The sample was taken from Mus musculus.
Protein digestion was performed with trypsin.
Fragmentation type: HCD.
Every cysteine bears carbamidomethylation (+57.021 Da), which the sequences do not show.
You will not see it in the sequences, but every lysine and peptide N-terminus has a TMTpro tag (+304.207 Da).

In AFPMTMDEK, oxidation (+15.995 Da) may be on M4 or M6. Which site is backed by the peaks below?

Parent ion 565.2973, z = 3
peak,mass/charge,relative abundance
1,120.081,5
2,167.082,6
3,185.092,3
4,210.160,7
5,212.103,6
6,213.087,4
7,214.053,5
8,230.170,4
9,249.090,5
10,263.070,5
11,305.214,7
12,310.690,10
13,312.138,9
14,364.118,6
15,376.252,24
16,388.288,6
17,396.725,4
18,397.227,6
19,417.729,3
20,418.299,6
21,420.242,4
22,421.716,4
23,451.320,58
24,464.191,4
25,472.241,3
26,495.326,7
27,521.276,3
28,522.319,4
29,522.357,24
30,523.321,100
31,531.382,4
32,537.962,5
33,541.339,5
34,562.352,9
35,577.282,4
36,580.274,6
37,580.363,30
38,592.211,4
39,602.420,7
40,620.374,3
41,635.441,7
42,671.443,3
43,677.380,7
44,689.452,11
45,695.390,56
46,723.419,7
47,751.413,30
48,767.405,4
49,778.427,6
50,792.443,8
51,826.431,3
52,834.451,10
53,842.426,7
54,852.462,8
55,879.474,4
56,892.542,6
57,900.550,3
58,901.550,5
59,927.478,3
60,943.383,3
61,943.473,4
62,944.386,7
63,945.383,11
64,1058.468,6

Modification site M6, peptide AFPMTM(ox)DEK. Evidence: b4 at 751.413, y4 at 842.426 and b5 at 852.462. Fits M6. Does not fit M4.

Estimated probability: 99%
Fragment annotation: [(120.081, "Imm-F"), (249.090, "internal TM(ox)"), (263.070, "internal M(ox)D"), (305.214, "tag ion"), (364.118, "internal TM(ox)D"), (376.252, "b1"), (421.716, "y4++"), (451.320, "y1"), (472.241, "y5++"), (495.326, "a2"), (523.321, "b2"), (562.352, "y2-H2O"), (577.282, "y7-H2O++"), (580.363, "y2"), (592.211, "internal PMTM(ox)D"), (620.374, "b3"), (677.380, "y3-H2O"), (695.390, "y3"), (723.419, "a4"), (751.413, "b4"), (778.427, "y4-CH4SO"), (834.451, "b5-H2O"), (842.426, "y4"), (852.462, "b5"), (879.474, "y5-CH4SO"), (943.473, "y5")]